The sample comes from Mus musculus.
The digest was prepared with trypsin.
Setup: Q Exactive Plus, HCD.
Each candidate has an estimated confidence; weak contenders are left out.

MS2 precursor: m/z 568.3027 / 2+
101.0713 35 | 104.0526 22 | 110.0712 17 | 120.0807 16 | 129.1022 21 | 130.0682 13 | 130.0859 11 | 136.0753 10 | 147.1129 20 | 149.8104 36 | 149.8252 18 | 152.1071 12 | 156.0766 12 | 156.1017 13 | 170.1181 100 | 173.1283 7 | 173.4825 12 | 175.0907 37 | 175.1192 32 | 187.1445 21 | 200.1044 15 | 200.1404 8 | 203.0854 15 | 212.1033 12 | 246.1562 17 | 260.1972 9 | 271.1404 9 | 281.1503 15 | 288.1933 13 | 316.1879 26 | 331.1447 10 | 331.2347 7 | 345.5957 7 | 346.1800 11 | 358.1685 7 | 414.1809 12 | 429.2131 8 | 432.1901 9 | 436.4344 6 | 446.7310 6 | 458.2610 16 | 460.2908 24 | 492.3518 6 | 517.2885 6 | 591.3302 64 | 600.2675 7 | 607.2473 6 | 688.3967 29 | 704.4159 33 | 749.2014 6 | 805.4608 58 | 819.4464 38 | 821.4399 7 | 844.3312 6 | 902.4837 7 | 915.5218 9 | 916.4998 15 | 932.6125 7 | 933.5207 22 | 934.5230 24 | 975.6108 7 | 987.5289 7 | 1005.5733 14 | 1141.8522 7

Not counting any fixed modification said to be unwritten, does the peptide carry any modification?
Yes - hydroxyisobutyrylation on K7.

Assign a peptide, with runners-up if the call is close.
MAQTIMK(+86.04)AR - high, 90%

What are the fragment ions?
mz,ion
591.3302,y4
805.4608,y6
175.0907,a2
101.0713,immonium Q
704.4159,y5
175.1192,y1
460.2908,y3
934.5230,y7 isotope
104.0526,immonium M
933.5207,y7
246.1562,y2
458.2610,y7-H2O++
916.4998,y7-NH3
203.0854,b2
414.1809,b4-H2O
346.1800,internal-TIM
331.1447,b3
432.1901,b4
987.5289,y8-NH3

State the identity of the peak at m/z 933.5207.
m/z 933.5207: y7, the last 7 residues (QTIMKAR), charge 1+.

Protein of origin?
V-type proton ATPase subunit D (Atp6v1d, P57746), residues 14 to 22.